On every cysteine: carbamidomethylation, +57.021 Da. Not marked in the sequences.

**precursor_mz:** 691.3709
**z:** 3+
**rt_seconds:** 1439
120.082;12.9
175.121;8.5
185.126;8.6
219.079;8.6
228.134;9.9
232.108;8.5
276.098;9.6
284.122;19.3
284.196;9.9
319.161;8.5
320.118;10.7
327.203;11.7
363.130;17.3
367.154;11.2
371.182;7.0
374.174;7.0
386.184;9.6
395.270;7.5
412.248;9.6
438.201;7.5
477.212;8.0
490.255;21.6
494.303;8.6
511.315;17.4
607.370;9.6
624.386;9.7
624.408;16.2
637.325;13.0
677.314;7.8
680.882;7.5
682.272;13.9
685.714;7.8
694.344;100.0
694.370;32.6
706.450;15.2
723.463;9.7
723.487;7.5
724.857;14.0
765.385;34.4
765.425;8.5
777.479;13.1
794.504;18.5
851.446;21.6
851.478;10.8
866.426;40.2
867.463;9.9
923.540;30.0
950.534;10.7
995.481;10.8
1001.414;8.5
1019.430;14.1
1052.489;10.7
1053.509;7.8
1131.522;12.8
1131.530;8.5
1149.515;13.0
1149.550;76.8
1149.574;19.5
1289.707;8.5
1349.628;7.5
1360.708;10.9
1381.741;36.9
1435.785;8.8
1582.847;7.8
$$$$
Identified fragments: imm(F) 120.08; y1 175.12; b2 185.13; internal-LN 228.13; internal-EPG 284.12; b3 284.20; y5++ 319.16; internal-VLN 327.20; y4 490.26; b5-NH3 494.30; b5 511.32; b6-NH3 607.37; b6 624.41; y5 637.33; y6-NH3 677.31; precursor-NH3+++ 685.71; y6 694.34; b7-NH3 706.45; b7 723.49; y14++ 724.86; y7 765.39; b8-NH3 777.48; b8 794.50; y8 866.43; b9 923.54; y9 995.48; y10 1052.49; y10 isotope 1053.51; y11-H2O 1131.53; y11 1149.55; b13-H2O 1289.71; y13 1349.63; b14-H2O 1360.71; b15 1435.79; b16 1582.85
Peptide candidates:
1. ALVLNLVAEPGETAGFSVER	99%
Modified residues: none
Chemical formula: C92H150N24O30
Calculated monoisotopic mass: 2071.0950 Da
Precursor error: -2.0 ppm
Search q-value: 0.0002
Measured neutral mass: 2071.091 Da
Order not shown by the fragments: A1-L2, L4-N5, S17-E19

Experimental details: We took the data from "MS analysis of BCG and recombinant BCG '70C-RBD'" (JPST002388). Recorded for this sample: organism: Mycobacterium bovis BCG; medium: Sauton medium; extract: SDS-PAGE gel band, in-gel trypsin digest. Proteins were cut into peptides with trypsin. These spectra were measured on TripleTOF 5600.